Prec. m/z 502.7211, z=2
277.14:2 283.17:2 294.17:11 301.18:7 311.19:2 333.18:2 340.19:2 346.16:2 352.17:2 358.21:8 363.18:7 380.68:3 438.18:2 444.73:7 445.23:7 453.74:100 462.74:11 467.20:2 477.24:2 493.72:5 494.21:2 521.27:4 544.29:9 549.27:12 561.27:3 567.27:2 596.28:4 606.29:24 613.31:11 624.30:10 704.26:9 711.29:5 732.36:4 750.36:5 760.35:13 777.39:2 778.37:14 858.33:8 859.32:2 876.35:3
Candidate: RHS(+79.97)WGPGK [99%]
Modified residues: phosphorylation on S3
Elemental formula: C41H62N15O13P
Backbone bonds with an ion: 5 of 7
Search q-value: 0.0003
Organism: Homo sapiens
Peak identities:
277.14: b2-NH3
294.17: b2
301.18: y3
340.19: y4-H2O
352.17: b6-H3PO4++
358.21: y4
363.18: b3-H3PO4
380.68: b7-H3PO4++
453.74: precursor-H3PO4++
493.72: precursor-H2O++
494.21: precursor-NH3++
544.29: y5
549.27: b4-H3PO4
606.29: b5-H3PO4
613.31: y6-H3PO4
704.26: b5
711.29: y6
750.36: y7-H3PO4
760.35: b7-H3PO4
858.33: b7

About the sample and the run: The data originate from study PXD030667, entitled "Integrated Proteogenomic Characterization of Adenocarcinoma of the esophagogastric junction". Taxonomy: Homo sapiens. The proteins had been digested by trypsin. The spectra were recorded on autoflex.